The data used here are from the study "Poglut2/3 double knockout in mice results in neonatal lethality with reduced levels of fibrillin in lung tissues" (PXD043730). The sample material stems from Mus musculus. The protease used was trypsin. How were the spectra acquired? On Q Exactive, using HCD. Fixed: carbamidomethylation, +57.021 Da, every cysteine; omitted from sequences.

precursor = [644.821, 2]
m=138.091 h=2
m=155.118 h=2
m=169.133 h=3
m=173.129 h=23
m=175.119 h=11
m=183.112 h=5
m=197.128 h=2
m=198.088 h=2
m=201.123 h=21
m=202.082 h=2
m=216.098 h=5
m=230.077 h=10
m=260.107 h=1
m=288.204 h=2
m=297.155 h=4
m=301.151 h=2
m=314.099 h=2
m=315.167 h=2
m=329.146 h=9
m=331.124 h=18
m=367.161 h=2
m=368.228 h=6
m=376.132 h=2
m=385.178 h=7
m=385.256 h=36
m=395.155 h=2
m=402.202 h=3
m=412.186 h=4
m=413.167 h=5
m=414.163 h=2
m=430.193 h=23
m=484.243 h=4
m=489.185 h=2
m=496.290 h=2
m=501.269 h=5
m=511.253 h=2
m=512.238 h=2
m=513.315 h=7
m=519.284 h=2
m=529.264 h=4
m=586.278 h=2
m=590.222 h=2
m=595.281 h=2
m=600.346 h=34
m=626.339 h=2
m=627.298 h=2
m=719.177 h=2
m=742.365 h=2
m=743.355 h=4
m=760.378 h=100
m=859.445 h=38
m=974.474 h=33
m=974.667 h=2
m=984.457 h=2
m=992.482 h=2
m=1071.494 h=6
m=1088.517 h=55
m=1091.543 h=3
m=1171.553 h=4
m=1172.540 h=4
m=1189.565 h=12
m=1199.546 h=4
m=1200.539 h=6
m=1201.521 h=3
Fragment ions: 175.119 = y1 +R; 288.204 = y2 +L; 385.256 = y3 +P; 513.315 = y4 +Q; 600.346 = y5 +S; 760.378 = y6 +C; 859.445 = y7 +V; 974.474 = y8 +D; 1088.517 = y9 +N; 1189.565 = y10 +T; 595.281 = y10(2+); 201.123 = b2 +VT; 315.167 = b3 +N; 430.193 = b4 +D; 529.264 = b5 +V; 368.228 = y3-17; 496.290 = y4-17; 742.365 = y6-18; 743.355 = y6-17; 1071.494 = y9-17; 1171.553 = y10-18; 1172.540 = y10-17; 586.278 = y10-18(2+); 183.112 = b2-18; 297.155 = b3-18; 412.186 = b4-18; 413.167 = b4-17; 511.253 = b5-18; 512.238 = b5-17; 173.129 = a2; 501.269 = a5; 198.088 = internal TN-18; 202.082 = internal ND-28; 216.098 = internal TN; 230.077 = internal ND; 260.107 = internal VC; 329.146 = internal NDV; 331.124 = internal TND
ID: VTNDVCSQPLR (0.99)
Chemical formula: C52H89N17O19S; Theoretical neutral mass: 1287.6241 Da; Explained intensity: 89%; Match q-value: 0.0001; Protein match: Latent-transforming growth factor beta-binding protein 2 (Ltbp2, O08999); Species: Mus musculus; Neutral mass: 1287.627 Da